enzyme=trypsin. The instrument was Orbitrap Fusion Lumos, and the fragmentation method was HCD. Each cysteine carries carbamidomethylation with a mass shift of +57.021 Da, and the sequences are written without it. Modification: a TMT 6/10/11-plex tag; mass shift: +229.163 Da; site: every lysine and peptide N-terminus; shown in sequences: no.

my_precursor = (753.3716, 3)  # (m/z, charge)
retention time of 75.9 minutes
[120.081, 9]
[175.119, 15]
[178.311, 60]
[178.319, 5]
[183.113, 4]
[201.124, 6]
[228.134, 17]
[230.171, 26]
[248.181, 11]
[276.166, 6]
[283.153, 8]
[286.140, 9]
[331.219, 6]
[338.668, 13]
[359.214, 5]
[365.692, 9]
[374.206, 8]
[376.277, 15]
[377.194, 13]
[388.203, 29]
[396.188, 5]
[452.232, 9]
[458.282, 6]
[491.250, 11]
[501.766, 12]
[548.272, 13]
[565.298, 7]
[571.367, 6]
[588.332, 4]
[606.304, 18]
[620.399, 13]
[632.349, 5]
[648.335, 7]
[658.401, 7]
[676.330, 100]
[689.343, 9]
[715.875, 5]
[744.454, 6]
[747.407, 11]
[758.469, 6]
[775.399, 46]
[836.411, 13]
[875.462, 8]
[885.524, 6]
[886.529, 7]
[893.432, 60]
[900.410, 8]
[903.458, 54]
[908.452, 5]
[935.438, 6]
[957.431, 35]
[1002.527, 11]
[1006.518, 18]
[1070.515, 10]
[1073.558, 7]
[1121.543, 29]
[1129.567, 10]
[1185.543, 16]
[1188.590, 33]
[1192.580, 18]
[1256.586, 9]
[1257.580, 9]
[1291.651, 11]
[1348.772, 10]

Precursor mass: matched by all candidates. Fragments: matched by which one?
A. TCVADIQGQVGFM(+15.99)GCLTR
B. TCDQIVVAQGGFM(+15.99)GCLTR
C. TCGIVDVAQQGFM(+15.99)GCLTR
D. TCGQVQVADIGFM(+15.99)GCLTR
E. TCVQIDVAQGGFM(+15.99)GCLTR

D. Ion matches (b and y): 7 for A, 7 for B, 9 for C, 17 for D and 7 for E.

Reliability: 0.99
Explained peaks: 175.119 = y1 | 276.166 = y2 | 606.304 = y5 | 900.410 = y7 | 957.431 = y8 | 1070.515 = y9 | 1185.543 = y10 | 1256.586 = y11 | 331.219 = b1 | 491.250 = b2 | 548.272 = b3 | 676.330 = b4 | 775.399 = b5 | 903.458 = b6 | 1002.527 = b7 | 1073.558 = b8 | 1188.590 = b9 | 689.343 = y6-CH4SO | 836.411 = y7-CH4SO | 893.432 = y8-CH4SO | 1006.518 = y9-CH4SO | 1121.543 = y10-CH4SO | 1192.580 = y11-CH4SO | 1291.651 = y12-CH4SO | 648.335 = a4 | 747.407 = a5 | 875.462 = a6 | 228.134 = internal QV | 286.140 = internal VAD | 120.081 = F immonium | 230.171 = tag ion | 1257.580 = y11 M+1